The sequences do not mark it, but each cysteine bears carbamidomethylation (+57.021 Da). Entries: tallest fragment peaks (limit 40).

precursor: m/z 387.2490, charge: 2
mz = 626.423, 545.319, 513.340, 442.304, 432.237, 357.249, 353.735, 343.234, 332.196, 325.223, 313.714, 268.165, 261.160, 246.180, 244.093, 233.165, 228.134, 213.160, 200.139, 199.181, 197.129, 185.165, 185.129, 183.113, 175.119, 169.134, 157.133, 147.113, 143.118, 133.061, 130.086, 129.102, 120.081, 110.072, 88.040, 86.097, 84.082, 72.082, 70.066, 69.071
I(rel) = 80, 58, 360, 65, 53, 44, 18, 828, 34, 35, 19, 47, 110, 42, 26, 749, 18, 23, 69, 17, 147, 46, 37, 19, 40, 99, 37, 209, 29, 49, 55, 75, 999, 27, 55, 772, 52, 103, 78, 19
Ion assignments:
m/z 147.113: y1 +K
m/z 246.180: y2 +V
m/z 343.234: y3 +P
m/z 442.304: y4 +V
m/z 513.340: y5 +A
m/z 626.423: y6 +I
m/z 313.714: y6 2+
m/z 261.160: b2 +FI
m/z 332.196: b3 +A
m/z 129.102: y1-H2O
m/z 130.086: y1-NH3
m/z 325.223: y3-H2O
m/z 233.165: a2
m/z 157.133: int. IA-CO
m/z 169.134: int. VP-CO
m/z 185.129: int. IA
m/z 197.129: int. VP
m/z 268.165: int. AVP
m/z 70.066: imm(P)
m/z 72.082: imm(V)
m/z 84.082: imm(K-NH3)
m/z 86.097: imm(L/I)
m/z 120.081: imm(F)
Suggested sequence: FIAVPVK [99%]
Molecular formula: C39H64N8O8; Precursor mass error: -1.6 ppm; Bond coverage: 6 of 6; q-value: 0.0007; Source protein: Probable periplasmic serine endoprotease DegP-like (F7D13_03825, A0ABX6EM59); Position in protein: 472-478; Measured neutral mass: 772.483 Da

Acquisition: Organism(s): Methylocystis hydrogenophila. The study tests whether the type IIa methanotroph Methylocystis sp. strain SC2 can use hydrogen together with methane to raise biomass and protein yield. Cultures were grown at different CH4/O2 ratios with or without added H2, and their proteomes were compared by label-free proteomics. Recorded for this sample: strain: SC2; material: cells. Proteolysis: trypsin. Source instrument: Q Exactive.